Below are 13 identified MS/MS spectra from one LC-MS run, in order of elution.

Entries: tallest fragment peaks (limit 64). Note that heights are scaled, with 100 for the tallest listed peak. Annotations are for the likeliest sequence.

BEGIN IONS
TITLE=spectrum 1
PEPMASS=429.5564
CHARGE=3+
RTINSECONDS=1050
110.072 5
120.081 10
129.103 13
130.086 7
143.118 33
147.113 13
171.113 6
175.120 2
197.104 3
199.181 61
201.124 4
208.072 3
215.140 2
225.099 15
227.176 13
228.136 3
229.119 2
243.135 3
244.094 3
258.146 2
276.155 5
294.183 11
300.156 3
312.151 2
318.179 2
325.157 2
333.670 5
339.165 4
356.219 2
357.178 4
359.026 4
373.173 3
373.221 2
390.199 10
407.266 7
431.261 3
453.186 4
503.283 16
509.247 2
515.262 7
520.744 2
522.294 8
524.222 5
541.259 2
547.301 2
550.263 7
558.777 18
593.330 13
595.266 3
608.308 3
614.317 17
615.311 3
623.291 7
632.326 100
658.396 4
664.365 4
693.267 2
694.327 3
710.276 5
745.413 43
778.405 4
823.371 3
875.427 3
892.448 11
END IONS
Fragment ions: y_1 +K at 147.113, y_2 +F at 294.183, y_3 +L at 407.266, y_4 +D at 522.294, y_5 +A at 593.330, y_6 +A at 664.365, y_7 +N at 778.405, y_8 +N at 892.448, y_9²⁺ +H at 515.262, y_10²⁺ +S at 558.777, y_11²⁺ +V at 608.308, b_2 +AV at 171.113, b_3 +S at 258.146, b_5 +HN at 509.247, b_6 +N at 623.291, b_6²⁺ at 312.151, b_7 +A at 694.327, y_1-H2O at 129.103, y_1-NH3 at 130.086, y_8-NH3 at 875.427, y_10-NH3²⁺ at 550.263, a_2 at 143.118, internal-ADL at 300.156, internal-SHNN at 453.186, Imm-H at 110.072, Imm-F at 120.081
Match: AVSHNNAADLFK
Confidence in the match: confident, 99%
Chemical formula: C56H87N17O18
Theoretical neutral mass: 1285.6415 Da
Error: +4.6 ppm
Organism: Methanococcus maripaludis
Observed mass: 1285.647 Da

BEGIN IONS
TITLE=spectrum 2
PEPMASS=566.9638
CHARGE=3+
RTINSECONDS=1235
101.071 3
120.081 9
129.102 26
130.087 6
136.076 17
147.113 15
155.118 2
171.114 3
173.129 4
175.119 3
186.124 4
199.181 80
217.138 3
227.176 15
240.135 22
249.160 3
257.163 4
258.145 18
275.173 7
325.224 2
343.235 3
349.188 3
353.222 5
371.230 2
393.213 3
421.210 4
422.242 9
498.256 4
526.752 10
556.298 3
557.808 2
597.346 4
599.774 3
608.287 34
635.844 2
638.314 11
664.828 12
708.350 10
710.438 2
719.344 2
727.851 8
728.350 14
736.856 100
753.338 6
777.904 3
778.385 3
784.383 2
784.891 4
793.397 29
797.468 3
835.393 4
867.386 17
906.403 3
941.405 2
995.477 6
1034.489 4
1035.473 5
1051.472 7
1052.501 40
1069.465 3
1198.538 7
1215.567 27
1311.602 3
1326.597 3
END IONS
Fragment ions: y_1 +K at 147.113, y_2 +Q at 275.173, y_3 +F at 422.242, y_5 +SE at 638.314, y_6 +D at 753.338, y_7 +N at 867.386, y_8 +K at 995.477, y_9 +G at 1052.501, y_9²⁺ at 526.752, y_10 +Y at 1215.567, y_10²⁺ at 608.287, y_11²⁺ +I at 664.828, y_12²⁺ +S at 708.350, y_13²⁺ +G at 736.856, y_14²⁺ +I at 793.397, b_2 +II at 227.176, b_4 +GS at 371.230, y_1-H2O at 129.102, y_1-NH3 at 130.087, y_2-H2O at 257.163, y_2-NH3 at 258.145, y_9-H2O at 1034.489, y_9-NH3 at 1035.473, y_10-NH3 at 1198.538, y_10-NH3²⁺ at 599.774, y_13-H2O²⁺ at 727.851, y_13-NH3²⁺ at 728.350, y_14-NH3²⁺ at 784.891, b_4-H2O at 353.222, a_2 at 199.181, a_4 at 343.235, internal-IG at 171.114, internal-GK at 186.124, internal-YGK at 349.188, internal-GSIY at 421.210, Imm-Q at 101.071, Imm-F at 120.081, Imm-Y at 136.076
Match: IIGSIYGKNDSEFQK
Confidence in the match: confident, 99%
Chemical formula: C76H119N19O25
Theoretical neutral mass: 1697.8625 Da
Error: +4.2 ppm
Organism: Methanococcus maripaludis
Observed mass: 1697.870 Da

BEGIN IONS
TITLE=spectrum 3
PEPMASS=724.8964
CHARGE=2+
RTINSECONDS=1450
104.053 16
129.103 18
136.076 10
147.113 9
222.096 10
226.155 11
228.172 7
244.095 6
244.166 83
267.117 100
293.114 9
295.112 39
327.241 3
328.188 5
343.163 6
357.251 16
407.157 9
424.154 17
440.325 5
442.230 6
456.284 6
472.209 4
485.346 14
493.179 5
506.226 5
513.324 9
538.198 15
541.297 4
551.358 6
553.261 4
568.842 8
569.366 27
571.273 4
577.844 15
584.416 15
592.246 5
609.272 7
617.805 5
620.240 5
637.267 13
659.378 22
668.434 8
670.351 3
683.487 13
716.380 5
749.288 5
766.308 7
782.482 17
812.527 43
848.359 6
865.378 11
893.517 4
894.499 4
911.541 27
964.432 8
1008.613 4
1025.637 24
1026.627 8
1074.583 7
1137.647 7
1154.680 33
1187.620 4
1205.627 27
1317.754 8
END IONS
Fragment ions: y_1 +K at 147.113, y_2 +P at 244.166, y_3 +I at 357.251, y_4 +K at 485.346, y_5 +V at 584.416, y_6 +V at 683.487, y_7 +E at 812.527, y_9 +NV at 1025.637, y_9²⁺ at 513.324, y_10 +E at 1154.680, y_10²⁺ at 577.844, y_11 +Y at 1317.754, y_11²⁺ at 659.378, b_2 +MY at 295.112, b_3 +E at 424.154, b_4 +N at 538.198, b_5 +V at 637.267, b_6 +E at 766.308, b_7 +V at 865.378, b_10 +VKI at 1205.627, y_1-H2O at 129.103, y_2-H2O at 226.155, y_9-NH3 at 1008.613, y_10-NH3 at 1137.647, y_10-H2O²⁺ at 568.842, b_5-NH3 at 620.240, b_6-NH3 at 749.288, b_7-NH3 at 848.359, b_10-H2O at 1187.620, a_2 at 267.117, a_5 at 609.272, precursor-NH3²⁺ at 716.380, internal-VK at 228.172, internal-EN at 244.095, internal-YE at 293.114, internal-VVK at 327.241, internal-VEV at 328.188, internal-ENV at 343.163, internal-YEN at 407.157, internal-VVKI at 440.325, internal-NVEV at 442.230, internal-EVVK at 456.284, internal-YENV at 506.226, Imm-M at 104.053, Imm-Y at 136.076
Match: MYENVEVVKIPK
Confidence in the match: confident, 99%
Chemical formula: C66H109N15O19S
Theoretical neutral mass: 1447.7745 Da
Error: +2.6 ppm
Organism: Methanococcus maripaludis
Observed mass: 1447.778 Da

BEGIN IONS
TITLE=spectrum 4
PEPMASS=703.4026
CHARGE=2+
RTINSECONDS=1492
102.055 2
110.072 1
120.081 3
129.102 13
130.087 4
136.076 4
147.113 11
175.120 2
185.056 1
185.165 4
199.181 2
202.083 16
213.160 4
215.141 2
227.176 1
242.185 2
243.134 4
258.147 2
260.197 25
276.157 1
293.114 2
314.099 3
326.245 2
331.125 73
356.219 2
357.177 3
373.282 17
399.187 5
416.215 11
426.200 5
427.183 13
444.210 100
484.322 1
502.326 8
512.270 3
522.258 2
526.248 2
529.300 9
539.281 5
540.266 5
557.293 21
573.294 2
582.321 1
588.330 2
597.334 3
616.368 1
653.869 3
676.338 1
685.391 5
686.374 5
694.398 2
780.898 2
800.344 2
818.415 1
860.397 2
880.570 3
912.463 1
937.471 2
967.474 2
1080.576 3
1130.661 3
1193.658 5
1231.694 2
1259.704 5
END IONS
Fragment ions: y_1 +K at 147.113, y_2 +E at 276.157, y_4 +SY at 526.248, y_8 at 967.474, y_9 +I at 1080.576, y_10 +L at 1193.658, y_10²⁺ at 597.334, y_11²⁺ +L at 653.869, b_2 +VL at 213.160, b_3 +L at 326.245, b_8 at 880.570, b_10 +SY at 1130.661, b_11 +E at 1259.704, y_1-H2O at 129.102, y_1-NH3 at 130.087, y_2-H2O at 258.147, y_10-H2O²⁺ at 588.330, a_2 at 185.165, precursor-H2O²⁺ at 694.398, Imm-E at 102.055, Imm-Y at 136.076
Match: VLLIIRGDSYEK
Confidence in the match: fairly confident, 90%
Chemical formula: C64H108N16O19
Theoretical neutral mass: 1404.7977 Da
Error: -5.0 ppm
Organism: Methanococcus maripaludis
Observed mass: 1404.791 Da

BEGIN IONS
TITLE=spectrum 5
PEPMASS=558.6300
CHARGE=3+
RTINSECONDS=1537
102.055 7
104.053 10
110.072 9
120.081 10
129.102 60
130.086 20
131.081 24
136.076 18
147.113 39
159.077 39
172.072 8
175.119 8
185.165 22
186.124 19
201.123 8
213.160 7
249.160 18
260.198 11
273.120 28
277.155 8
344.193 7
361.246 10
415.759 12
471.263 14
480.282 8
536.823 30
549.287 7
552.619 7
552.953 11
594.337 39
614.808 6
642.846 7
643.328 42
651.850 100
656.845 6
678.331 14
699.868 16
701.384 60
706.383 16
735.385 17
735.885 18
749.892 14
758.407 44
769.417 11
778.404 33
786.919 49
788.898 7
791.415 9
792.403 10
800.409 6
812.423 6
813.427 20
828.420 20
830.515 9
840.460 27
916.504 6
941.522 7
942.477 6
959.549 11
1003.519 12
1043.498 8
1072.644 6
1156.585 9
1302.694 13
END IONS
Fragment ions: y_1 +K at 147.113, y_2 +L at 260.198, y_3 +T at 361.246, y_7 at 830.515, y_7²⁺ at 415.759, y_8 +E at 959.549, y_8²⁺ at 480.282, y_9 +L at 1072.644, y_9²⁺ at 536.823, y_10²⁺ +D at 594.337, y_11 +D at 1302.694, y_11²⁺ at 651.850, y_12²⁺ +V at 701.384, y_13²⁺ +N at 758.407, y_14²⁺ +G at 786.919, b_2 +TG at 159.077, b_3 +N at 273.120, y_1-H2O at 129.102, y_1-NH3 at 130.086, y_11-H2O²⁺ at 642.846, y_13-NH3²⁺ at 749.892, y_14-NH3²⁺ at 778.404, a_2 at 131.081, precursor-NH3³⁺ at 552.953, internal-GN at 172.072, Imm-E at 102.055
Match: TGNVDDLELRAETLK
Confidence in the match: confident, 99%
Chemical formula: C70H120N20O27
Theoretical neutral mass: 1672.8632 Da
Error: +3.0 ppm
Organism: Methanococcus maripaludis
Observed mass: 1672.868 Da

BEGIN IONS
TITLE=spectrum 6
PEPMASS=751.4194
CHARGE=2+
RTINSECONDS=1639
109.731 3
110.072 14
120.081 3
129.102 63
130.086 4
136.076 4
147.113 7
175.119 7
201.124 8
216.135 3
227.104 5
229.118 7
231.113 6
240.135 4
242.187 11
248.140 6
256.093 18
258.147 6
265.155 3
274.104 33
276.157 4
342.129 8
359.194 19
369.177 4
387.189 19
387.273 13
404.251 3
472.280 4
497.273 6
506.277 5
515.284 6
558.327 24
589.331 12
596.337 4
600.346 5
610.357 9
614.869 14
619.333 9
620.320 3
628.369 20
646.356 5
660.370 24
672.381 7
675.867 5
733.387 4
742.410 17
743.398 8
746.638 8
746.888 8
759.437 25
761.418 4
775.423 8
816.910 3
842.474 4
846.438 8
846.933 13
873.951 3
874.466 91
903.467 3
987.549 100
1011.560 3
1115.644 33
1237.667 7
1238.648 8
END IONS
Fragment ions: y_1 +R at 175.119, y_3 +IV at 387.273, y_5 +SD at 589.331, y_6 +A at 660.370, y_7 +V at 759.437, y_8 +D at 874.466, y_9 +I at 987.549, y_10 +K at 1115.644, y_10²⁺ at 558.327, y_11²⁺ +L at 614.869, y_12²⁺ +D at 672.381, b_3 +GTD at 274.104, b_4 +L at 387.189, b_5 +K at 515.284, b_6 +I at 628.369, b_7 +D at 743.398, b_3-H2O at 256.093, b_4-H2O at 369.177, b_5-H2O at 497.273, b_6-H2O at 610.357, a_4 at 359.194, precursor-H2O²⁺ at 742.410, internal-DL-CO at 201.124, internal-DL at 229.118, internal-VAS-H2O at 240.135, internal-LK at 242.187, internal-VAS at 258.147
Match: GTDLKIDVASDIVR
Confidence in the match: confident, 99%
Chemical formula: C64H112N18O23
Theoretical neutral mass: 1500.8148 Da
Error: +6.3 ppm
Organism: Methanococcus maripaludis
Observed mass: 1500.824 Da

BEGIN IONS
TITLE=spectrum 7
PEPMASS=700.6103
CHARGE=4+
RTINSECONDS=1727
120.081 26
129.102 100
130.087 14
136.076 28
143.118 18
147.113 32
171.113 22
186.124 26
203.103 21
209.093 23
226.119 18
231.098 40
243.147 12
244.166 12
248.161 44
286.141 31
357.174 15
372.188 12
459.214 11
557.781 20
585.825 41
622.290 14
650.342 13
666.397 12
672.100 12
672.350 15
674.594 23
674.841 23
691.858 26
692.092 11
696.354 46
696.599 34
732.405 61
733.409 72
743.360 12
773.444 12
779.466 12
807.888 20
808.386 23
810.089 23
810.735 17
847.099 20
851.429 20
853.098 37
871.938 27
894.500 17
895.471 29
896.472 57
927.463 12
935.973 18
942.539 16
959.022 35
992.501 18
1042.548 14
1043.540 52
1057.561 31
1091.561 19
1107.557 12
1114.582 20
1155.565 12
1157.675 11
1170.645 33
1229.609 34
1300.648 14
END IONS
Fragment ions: y_1 +K at 147.113, y_2 +T at 248.161, y_9²⁺ at 557.781, y_10²⁺ +E at 622.290, y_12²⁺ +LE at 743.360, y_13²⁺ +E at 807.888, y_14²⁺ +K at 871.938, y_15²⁺ +Q at 935.973, y_16²⁺ +L at 992.501, y_18²⁺ +ET at 1107.557, y_20³⁺ +TI at 810.089, y_21³⁺ +E at 853.098, y_22⁴⁺ +K at 672.100, b_2 +NK at 243.147, b_3 +E at 372.188, b_9 at 1057.561, b_21³⁺ at 851.429, y_1-H2O at 129.102, y_1-NH3 at 130.087, y_15-NH3²⁺ at 927.463, y_19-NH3²⁺ at 1155.565, b_2-NH3 at 226.119, precursor-NH3⁴⁺ at 696.354, y_22⁴⁺ isotope at 672.350, precursor-NH3⁴⁺ isotope at 696.599, y_13²⁺ isotope at 808.386
Match: NKETIETLQKELEEIRSEHEDTK
Confidence in the match: confident, 99%
Chemical formula: C117H195N33O46
Theoretical neutral mass: 2798.3934 Da
Error: +6.7 ppm
Organism: Methanococcus maripaludis
Observed mass: 2798.412 Da

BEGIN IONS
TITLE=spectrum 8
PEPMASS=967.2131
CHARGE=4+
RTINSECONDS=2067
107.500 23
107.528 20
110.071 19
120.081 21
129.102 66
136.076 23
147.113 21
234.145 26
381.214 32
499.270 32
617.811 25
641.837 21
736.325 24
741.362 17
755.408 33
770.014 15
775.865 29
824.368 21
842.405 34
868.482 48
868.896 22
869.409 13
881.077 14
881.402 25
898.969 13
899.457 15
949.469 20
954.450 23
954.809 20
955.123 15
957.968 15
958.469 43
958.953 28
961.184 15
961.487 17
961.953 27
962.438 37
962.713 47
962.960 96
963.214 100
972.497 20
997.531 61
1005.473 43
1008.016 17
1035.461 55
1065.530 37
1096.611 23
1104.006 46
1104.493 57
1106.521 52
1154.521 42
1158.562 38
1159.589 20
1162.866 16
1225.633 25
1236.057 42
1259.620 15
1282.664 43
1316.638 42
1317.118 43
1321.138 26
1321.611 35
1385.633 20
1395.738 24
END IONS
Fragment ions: y_1 +K at 147.113, y_2 +S at 234.145, y_3 +F at 381.214, y_6 +TMQ at 741.362, y_7 +T at 842.405, y_8 +Y at 1005.473, y_9 +T at 1106.521, y_10²⁺ +K at 617.811, y_13²⁺ +NSD at 775.865, y_15²⁺ +AD at 868.896, y_18²⁺ +FAD at 1035.461, y_19³⁺ +H at 736.325, y_20²⁺ +T at 1154.521, y_20³⁺ at 770.014, y_21²⁺ +Y at 1236.057, y_21³⁺ at 824.368, y_23³⁺ +GI at 881.077, y_24²⁺ +E at 1385.633, b_6 at 755.408, b_7 +I at 868.482, b_8 +E at 997.531, b_8²⁺ at 499.270, b_9 +V at 1096.611, b_10 +E at 1225.633, b_11 +G at 1282.664, b_11²⁺ at 641.837, b_12 +I at 1395.738, b_15²⁺ +YTH at 898.969, b_16²⁺ +F at 972.497, b_17²⁺ +A at 1008.016, b_18²⁺ +D at 1065.530, b_20²⁺ +AD at 1158.562, b_25³⁺ at 954.450, y_1-H2O at 129.102, precursor-H2O⁴⁺ at 962.713, precursor-NH3⁴⁺ at 962.960, Imm-H at 110.071, Imm-F at 120.081, Imm-Y at 136.076, precursor-NH3⁴⁺ isotope at 963.214
Match: IRELENIEVEGIYTHFADADNSDKTYTTMQFSK
Confidence in the match: confident, 99%
Chemical formula: C169H257N43O59S
Theoretical neutral mass: 3864.8152 Da
Error: +2.1 ppm
Organism: Methanococcus maripaludis
Observed mass: 3864.823 Da

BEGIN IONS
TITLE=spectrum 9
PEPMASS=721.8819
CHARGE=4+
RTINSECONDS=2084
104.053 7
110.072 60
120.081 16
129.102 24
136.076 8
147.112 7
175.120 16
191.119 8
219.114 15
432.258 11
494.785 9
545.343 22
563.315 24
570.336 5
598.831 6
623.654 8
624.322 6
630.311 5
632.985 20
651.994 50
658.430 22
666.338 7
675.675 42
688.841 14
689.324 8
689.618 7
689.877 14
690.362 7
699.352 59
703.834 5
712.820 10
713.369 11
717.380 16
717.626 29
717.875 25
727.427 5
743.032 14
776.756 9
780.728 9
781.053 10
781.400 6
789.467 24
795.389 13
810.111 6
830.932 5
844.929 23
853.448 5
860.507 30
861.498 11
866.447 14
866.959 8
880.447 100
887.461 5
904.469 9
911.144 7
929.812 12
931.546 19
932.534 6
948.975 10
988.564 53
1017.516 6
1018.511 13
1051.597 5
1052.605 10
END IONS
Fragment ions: y_1 +R at 175.120, y_3 +KE at 432.258, y_4 +L at 545.343, y_5 +L at 658.430, y_6 +M at 789.467, y_7 +A at 860.507, y_8 +A at 931.546, y_9 +G at 988.564, y_9²⁺ at 494.785, y_10²⁺ +H at 563.315, y_11²⁺ +A at 598.831, y_25⁴⁺ at 689.618, b_12²⁺ at 689.324, b_14²⁺ +VL at 795.389, b_15²⁺ +V at 844.929, b_16²⁺ +A at 880.447, b_17²⁺ +H at 948.975, b_17³⁺ at 632.985, b_18³⁺ +G at 651.994, b_19³⁺ +A at 675.675, b_20³⁺ +A at 699.352, b_21³⁺ +M at 743.032, b_22³⁺ +L at 780.728, precursor-NH3⁴⁺ at 717.626, Imm-M at 104.053, Imm-H at 110.072, Imm-F at 120.081, precursor-NH3⁴⁺ isotope at 717.875
Match: EGGLRFGEMERDVLVAHGAAMLLKER
Confidence in the match: confident, 99%
Chemical formula: C124H206N38O37S2
Theoretical neutral mass: 2883.4848 Da
Error: +4.8 ppm
Organism: Methanococcus maripaludis
Observed mass: 2883.498 Da

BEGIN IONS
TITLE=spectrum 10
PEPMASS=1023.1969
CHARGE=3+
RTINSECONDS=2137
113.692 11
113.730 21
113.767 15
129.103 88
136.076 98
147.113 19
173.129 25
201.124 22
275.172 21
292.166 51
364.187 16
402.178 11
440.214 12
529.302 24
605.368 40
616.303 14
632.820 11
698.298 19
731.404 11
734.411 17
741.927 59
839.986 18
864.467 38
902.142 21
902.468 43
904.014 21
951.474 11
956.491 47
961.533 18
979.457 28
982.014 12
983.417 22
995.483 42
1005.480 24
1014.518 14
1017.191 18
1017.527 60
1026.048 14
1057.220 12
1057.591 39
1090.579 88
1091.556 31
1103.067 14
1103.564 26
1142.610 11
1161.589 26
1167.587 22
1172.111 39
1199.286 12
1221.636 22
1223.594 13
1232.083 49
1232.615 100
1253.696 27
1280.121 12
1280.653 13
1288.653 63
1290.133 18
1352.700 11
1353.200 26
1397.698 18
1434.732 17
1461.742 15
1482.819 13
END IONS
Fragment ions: y_1 +K at 147.113, y_3 +GA at 275.172, y_8 at 731.404, y_12²⁺ at 632.820, y_20²⁺ at 1103.067, y_21²⁺ +E at 1167.587, y_23²⁺ +IE at 1288.653, y_24²⁺ +K at 1352.700, y_25³⁺ +Y at 956.491, b_2 +SI at 201.124, b_3 +Y at 364.187, b_5 +KI at 605.368, b_6 +E at 734.411, b_15²⁺ at 902.468, y_1-H2O at 129.103, y_22-NH3²⁺ at 1223.594, a_2 at 173.129, precursor-H2O³⁺ at 1017.191, precursor-NH3³⁺ at 1017.527, Imm-Y at 136.076, y_20²⁺ isotope at 1103.564, y_24²⁺ isotope at 1353.200
Match: SIYKIEENEKEVLVEFRDDITAGNGAK
Confidence in the match: fairly confident, 90%
Chemical formula: C134H215N35O47
Theoretical neutral mass: 3066.5510 Da
Error: +5.8 ppm
Organism: Methanococcus maripaludis
Observed mass: 3066.569 Da

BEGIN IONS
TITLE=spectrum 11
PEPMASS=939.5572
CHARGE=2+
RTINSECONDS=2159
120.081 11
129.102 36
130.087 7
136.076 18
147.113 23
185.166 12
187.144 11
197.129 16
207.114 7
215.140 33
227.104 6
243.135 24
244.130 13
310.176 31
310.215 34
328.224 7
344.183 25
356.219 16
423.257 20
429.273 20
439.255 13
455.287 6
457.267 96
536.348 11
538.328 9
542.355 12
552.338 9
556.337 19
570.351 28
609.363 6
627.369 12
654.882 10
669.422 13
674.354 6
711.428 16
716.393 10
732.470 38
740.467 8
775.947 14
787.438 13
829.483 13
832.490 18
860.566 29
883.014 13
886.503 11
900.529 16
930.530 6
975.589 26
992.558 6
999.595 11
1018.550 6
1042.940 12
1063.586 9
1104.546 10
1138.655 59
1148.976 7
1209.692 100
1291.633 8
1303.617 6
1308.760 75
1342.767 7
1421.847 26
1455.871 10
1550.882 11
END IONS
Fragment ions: y_1 +K at 147.113, y_2 +Y at 310.176, y_3 +L at 423.257, y_4 +I at 536.348, y_6 +PV at 732.470, y_7 +K at 860.566, y_8 +D at 975.589, y_9 +Y at 1138.655, y_10 +A at 1209.692, y_11 +V at 1308.760, y_11²⁺ at 654.882, y_12 +I at 1421.847, y_12²⁺ at 711.428, y_13 +E at 1550.882, y_13²⁺ at 775.947, y_14²⁺ +L at 832.490, y_15²⁺ +T at 883.014, b_2 +IT at 215.140, b_3 +L at 328.224, b_4 +E at 457.267, b_5 +I at 570.351, b_6 +V at 669.422, b_7 +A at 740.467, b_9 +YD at 1018.550, b_12 +KPV at 1342.767, y_1-H2O at 129.102, y_1-NH3 at 130.087, b_2-H2O at 197.129, b_3-H2O at 310.215, b_4-H2O at 439.255, b_5-H2O at 552.338, a_2 at 187.144, a_4 at 429.273, a_5 at 542.355, internal-LE at 243.135, internal-DK at 244.130, internal-TLE at 344.183, internal-LEI at 356.219, internal-LEIV at 455.287, Imm-Y at 136.076
Match: ITLEIVAYDKPVILYK
Confidence in the match: confident, 99%
Chemical formula: C91H148N18O24
Theoretical neutral mass: 1877.0914 Da
Error: +4.5 ppm
Organism: Methanococcus maripaludis
Observed mass: 1877.100 Da

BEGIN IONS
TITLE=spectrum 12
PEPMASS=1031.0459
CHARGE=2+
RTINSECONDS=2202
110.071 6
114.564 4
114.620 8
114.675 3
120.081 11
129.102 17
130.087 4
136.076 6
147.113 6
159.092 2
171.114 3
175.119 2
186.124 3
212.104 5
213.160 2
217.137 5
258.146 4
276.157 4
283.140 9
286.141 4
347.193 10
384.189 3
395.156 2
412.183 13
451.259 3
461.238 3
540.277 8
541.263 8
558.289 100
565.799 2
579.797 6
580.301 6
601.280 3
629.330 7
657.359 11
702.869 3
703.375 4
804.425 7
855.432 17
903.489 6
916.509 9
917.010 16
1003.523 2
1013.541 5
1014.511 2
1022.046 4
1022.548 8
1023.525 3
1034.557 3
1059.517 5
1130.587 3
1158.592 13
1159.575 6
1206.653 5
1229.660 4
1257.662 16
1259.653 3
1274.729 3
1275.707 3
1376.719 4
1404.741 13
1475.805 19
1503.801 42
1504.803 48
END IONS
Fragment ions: y_1 +K at 147.113, y_2 +E at 276.157, y_3 +A at 347.193, y_4 +N at 461.238, y_5 +P at 558.289, y_6 +V at 657.359, y_7 +F at 804.425, y_8 +V at 903.489, y_11 +GFV at 1206.653, y_17²⁺ at 916.509, b_9 at 855.432, b_11 +GF at 1059.517, b_12 +V at 1158.592, b_12²⁺ at 579.797, b_13 +V at 1257.662, b_13²⁺ at 629.330, b_14 +F at 1404.741, b_14²⁺ at 702.869, b_15 +V at 1503.801, y_1-H2O at 129.102, y_1-NH3 at 130.087, y_2-H2O at 258.146, y_5-H2O at 540.277, y_5-NH3 at 541.263, a_13 at 1229.660, a_15 at 1475.805, precursor-H2O²⁺ at 1022.046, internal-GI at 171.114, internal-PN at 212.104, internal-PNA at 283.140, internal-DGI at 286.141, internal-PNAE at 412.183, Imm-F at 120.081, b_12²⁺ isotope at 580.301, b_14²⁺ isotope at 703.375, y_17²⁺ isotope at 917.010, precursor-H2O²⁺ isotope at 1022.548, b_15 isotope at 1504.803
Match: GGDGIARIDGFVVFVPNAEK
Confidence in the match: confident, 99%
Chemical formula: C93H145N25O28
Theoretical neutral mass: 2060.0691 Da
Error: +4.0 ppm
Organism: Methanococcus maripaludis
Observed mass: 2060.077 Da

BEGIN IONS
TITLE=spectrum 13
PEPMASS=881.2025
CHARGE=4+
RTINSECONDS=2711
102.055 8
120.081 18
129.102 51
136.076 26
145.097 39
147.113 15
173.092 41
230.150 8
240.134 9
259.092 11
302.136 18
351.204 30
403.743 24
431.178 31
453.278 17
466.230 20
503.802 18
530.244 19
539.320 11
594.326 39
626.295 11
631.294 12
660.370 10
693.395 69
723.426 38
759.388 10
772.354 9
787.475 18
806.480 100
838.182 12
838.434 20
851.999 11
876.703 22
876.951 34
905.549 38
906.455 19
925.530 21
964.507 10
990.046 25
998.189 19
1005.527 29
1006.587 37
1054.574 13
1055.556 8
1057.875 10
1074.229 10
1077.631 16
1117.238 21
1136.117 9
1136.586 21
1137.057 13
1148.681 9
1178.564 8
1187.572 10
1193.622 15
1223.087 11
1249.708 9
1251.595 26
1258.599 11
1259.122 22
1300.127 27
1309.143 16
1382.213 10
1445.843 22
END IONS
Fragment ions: y_1 +K at 147.113, y_3 +GF at 351.204, y_4 +D at 466.230, y_5 +K at 594.326, y_6 +V at 693.395, y_7 +L at 806.480, y_7²⁺ at 403.743, y_8 +V at 905.549, y_8²⁺ at 453.278, y_9 +T at 1006.587, y_9²⁺ at 503.802, y_10 +A at 1077.631, y_10²⁺ at 539.320, y_11 +A at 1148.681, y_12 +T at 1249.708, y_14 +PV at 1445.843, y_14²⁺ at 723.426, y_15²⁺ +K at 787.475, y_16²⁺ +E at 851.999, y_17²⁺ +F at 925.530, y_18²⁺ +E at 990.046, y_18³⁺ at 660.370, y_19²⁺ +E at 1054.574, y_20²⁺ +Y at 1136.117, y_21²⁺ +D at 1193.622, y_22²⁺ +M at 1259.122, y_24²⁺ +FV at 1382.213, y_25³⁺ +K at 964.507, y_26³⁺ +T at 998.189, y_28³⁺ +EV at 1074.229, y_29³⁺ +E at 1117.238, y_29⁴⁺ at 838.182, b_2 +TA at 173.092, b_3 +E at 302.136, b_4 +E at 431.178, b_5 +V at 530.244, b_6 +T at 631.294, b_7 +K at 759.388, b_8 +F at 906.455, b_9 +V at 1005.527, b_10 +M at 1136.586, b_11 +D at 1251.595, b_11²⁺ at 626.295, b_13²⁺ +YE at 772.354, b_19²⁺ at 1137.057, b_20²⁺ +T at 1187.572, b_21²⁺ +A at 1223.087, b_22²⁺ +A at 1258.599, b_23²⁺ +T at 1309.143, b_28³⁺ at 1057.875, y_1-H2O at 129.102, b_20-H2O²⁺ at 1178.564, b_23-H2O²⁺ at 1300.127, a_2 at 145.097, precursor-H2O⁴⁺ at 876.703, precursor-NH3⁴⁺ at 876.951, internal-TK at 230.150, internal-EE at 259.092, Imm-E at 102.055, Imm-F at 120.081, Imm-Y at 136.076, y_29⁴⁺ isotope at 838.434
Match: TAEEVTKFVMDYEEFEKPVTAATVLVKDGFK
Confidence in the match: confident, 99%
Chemical formula: C161H249N35O51S
Theoretical neutral mass: 3520.7687 Da
Error: +3.4 ppm
Organism: Methanococcus maripaludis
Observed mass: 3520.781 Da

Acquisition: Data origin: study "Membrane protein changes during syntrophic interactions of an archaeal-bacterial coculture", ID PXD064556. The study's record names Nitratidesulfovibrio vulgaris str. Hildenborough and Methanococcus maripaludis S2. The sample: treatment: monoculture; material: whole cells; medium: CCMA medium, anaerobic, 37 °C; time: stationary phase. Cleavage enzyme: trypsin. Fragmentation by HCD; spectra measured on Orbitrap Exploris 480.